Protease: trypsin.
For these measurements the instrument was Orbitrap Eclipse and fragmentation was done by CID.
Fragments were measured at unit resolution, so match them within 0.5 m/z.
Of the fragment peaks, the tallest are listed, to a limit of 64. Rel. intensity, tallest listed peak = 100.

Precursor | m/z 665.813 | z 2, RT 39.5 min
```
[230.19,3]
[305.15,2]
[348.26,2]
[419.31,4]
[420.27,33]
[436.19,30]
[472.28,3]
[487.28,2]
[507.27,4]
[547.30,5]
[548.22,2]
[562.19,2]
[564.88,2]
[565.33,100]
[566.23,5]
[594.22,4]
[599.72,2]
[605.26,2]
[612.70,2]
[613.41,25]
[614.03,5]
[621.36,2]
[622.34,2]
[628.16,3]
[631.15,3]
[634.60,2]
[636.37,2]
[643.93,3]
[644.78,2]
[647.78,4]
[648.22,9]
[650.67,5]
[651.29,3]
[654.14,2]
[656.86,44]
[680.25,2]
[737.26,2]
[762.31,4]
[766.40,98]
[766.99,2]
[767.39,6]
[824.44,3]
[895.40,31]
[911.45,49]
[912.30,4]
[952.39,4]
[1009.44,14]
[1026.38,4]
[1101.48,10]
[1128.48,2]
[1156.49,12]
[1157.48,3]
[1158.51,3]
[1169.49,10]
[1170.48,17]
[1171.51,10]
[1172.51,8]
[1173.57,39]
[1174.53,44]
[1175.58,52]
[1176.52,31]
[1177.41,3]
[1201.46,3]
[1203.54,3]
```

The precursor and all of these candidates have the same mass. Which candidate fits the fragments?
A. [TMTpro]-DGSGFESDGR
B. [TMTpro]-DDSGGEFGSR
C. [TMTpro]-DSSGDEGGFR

[TMTpro]-DSSGDEGGFR, choice C.

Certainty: near certain
Fragment assignments:
436.19 y(4)
565.33 y(5)
680.25 y(6)
737.26 y(7)
824.44 y(8)
911.45 y(9)
420.27 b(1)
507.27 b(2)
594.22 b(3)
651.29 b(4)
766.40 b(5)
895.40 b(6)
952.39 b(7)
1009.44 b(8)
1156.49 b(9)
305.15 y(2)-NH3
419.31 y(4)-NH3
547.30 y(5)-H2O
1128.48 a(9)
656.86 prec-H2O++
912.30 y(9) isotope
1157.48 b(9) isotope